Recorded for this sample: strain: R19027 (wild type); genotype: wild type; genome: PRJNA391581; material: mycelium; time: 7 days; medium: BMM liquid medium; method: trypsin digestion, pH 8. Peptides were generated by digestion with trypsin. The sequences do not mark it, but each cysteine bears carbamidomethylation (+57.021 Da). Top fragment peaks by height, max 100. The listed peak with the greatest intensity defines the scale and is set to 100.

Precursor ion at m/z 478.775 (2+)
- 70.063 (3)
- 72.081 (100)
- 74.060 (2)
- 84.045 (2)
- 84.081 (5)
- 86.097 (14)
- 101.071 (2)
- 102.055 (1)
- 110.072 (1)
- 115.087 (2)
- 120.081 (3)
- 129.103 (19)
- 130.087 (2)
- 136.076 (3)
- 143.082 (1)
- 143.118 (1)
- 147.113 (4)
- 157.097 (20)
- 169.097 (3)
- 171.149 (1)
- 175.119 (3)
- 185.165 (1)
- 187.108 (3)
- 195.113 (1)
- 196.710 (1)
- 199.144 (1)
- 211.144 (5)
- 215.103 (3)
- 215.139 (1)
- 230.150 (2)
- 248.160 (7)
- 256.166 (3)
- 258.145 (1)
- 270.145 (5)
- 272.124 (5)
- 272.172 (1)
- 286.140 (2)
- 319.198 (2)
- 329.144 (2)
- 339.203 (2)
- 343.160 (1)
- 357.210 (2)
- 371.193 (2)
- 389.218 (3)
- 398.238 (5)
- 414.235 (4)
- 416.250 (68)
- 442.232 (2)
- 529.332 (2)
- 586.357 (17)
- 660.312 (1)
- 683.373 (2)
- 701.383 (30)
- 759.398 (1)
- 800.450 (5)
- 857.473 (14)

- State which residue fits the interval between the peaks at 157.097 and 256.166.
  The residue mass of valine (V) is 99.068, which matches the gap of 99.069.

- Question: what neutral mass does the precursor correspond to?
  955.535 Da, from (m/z − 1.00728) × 2.

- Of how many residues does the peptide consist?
  Peptide length = 10 residues.

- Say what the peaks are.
  147.113 [y(1)]; 248.160 [y(2)]; 319.198 [y(3)]; 416.250 [y(4)]; 529.332 [y(5)]; 586.357 [y(6)]; 701.383 [y(7)]; 800.450 [y(8)]; 857.473 [y(9)]; 157.097 [b(2)]; 256.166 [b(3)]; 371.193 [b(4)]; 130.087 [y(1)-NH3]; 230.150 [y(2)-H2O]; 398.238 [y(4)-H2O]; 683.373 [y(7)-H2O]; 129.103 [a(2)]; 169.097 [int(PA)]; 187.108 [int(VN(+0.98)-CO)]; 211.144 [int(IP)]; 215.103 [int(VN(+0.98))]; 270.145 [int(PAT)]; 272.124 [int(GVN(+0.98))]; 286.140 [int(N(+0.98)GI)]; 329.144 [int(GVN(+0.98)G)]; 339.203 [int(GIPA)]; 72.081 [imm. V]; 74.060 [imm. T]; 84.081 [imm. K-NH3]; 86.097 [imm. L/I]

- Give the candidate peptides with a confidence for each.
  1) VGVN(+0.98)GIPATK (99%)

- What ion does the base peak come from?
  Peak m/z 72.081 -> imm. V: the immonium ion of valine.

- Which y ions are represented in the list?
  y1, y2, y3, y4, y5, y6, y7, y8 and y9.

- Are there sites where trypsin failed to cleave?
  Zero missed sites.